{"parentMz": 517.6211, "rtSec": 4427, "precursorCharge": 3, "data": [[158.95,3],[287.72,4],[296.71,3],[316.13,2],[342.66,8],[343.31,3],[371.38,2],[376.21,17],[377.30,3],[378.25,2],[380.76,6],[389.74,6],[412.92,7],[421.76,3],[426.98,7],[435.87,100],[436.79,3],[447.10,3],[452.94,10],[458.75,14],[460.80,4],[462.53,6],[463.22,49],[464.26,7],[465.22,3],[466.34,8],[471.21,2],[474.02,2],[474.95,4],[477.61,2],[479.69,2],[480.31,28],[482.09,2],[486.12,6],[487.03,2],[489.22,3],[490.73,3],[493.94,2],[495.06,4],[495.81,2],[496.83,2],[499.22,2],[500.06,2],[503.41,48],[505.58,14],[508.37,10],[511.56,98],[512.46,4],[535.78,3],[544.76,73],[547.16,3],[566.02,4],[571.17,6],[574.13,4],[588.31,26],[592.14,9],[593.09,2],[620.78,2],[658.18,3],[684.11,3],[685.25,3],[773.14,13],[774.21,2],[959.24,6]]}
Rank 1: [+229.1629]-DLISDWESK[+229.1629], firm
Elemental formula: C64[13C]8H113N13[15N]2O22
Share of listed intensity explained: 53%
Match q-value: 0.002
Neutral mass: 1549.841 Da
Residues whose order the peaks leave open: D1-L2
Assignments:
| m/z | ion |
|---|---|
| 511.56 | precursor-H2O+++ |
| 544.76 | b7++ |
| 463.22 | y2+ |
| 480.31 | b6++ |
| 588.31 | b8++ |
| 376.21 | y1+ |
| 773.14 | b5+ |
| 592.14 | y3+ |
| 464.26 | y2+ isotope |
| 959.24 | b6+ |
| 389.74 | y4++ |
| 571.17 | b3+ |
| 574.13 | y3-H2O+ |
| 490.73 | y6++ |
| 158.95 | imm. W |
| 658.18 | b4+ |
| 547.16 | y7++ |
| 447.10 | y5++ |
| 377.30 | y1+ isotope |
| 774.21 | b5+ isotope |
| 593.09 | y3+ isotope |

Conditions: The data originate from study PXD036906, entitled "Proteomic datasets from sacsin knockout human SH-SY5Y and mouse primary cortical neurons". organism=Mus musculus. Peptides were generated by digestion with trypsin. The fragments were produced by CID. Low-resolution MS/MS; allow 0.5 m/z on fragment masses.